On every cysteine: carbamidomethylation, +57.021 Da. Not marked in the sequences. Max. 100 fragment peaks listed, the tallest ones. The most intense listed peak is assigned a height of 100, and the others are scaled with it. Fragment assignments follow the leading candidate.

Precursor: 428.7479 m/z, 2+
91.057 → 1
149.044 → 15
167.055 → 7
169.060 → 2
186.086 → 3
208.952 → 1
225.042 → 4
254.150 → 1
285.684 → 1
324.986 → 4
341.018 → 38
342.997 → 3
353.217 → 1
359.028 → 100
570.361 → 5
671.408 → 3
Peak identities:
y_5 570.361
y_5++ 285.684
y_6 +T 671.408
b_2 +GQ 186.086
b_2-NH3 169.060
Proposed peptide: GQTPKVAK(+27.99)
Reliability: 20%
Alternative assignments: GQTPK(+27.99)VAK, 15%
Precursor neutral mass: 855.481 Da

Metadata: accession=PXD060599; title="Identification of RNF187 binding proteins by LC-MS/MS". In terms of species, the sample is from Homo sapiens. Sample details: strain: human spermatogonial stem cell line; material: cell lysate immunoprecipitate; treatment: Flag-RNF187 bait (anti-Flag IP); genotype: overexpression of Flag-RNF187; medium: DMEM/F-12 with 10% FBS; extract: anti-Flag immunoprecipitation, in-gel tryptic digest. Digested with trypsin. Instrument = Orbitrap Fusion Lumos. Multiply charged fragments may be listed at their singly charged m/z, since the data were charge-deconvoluted.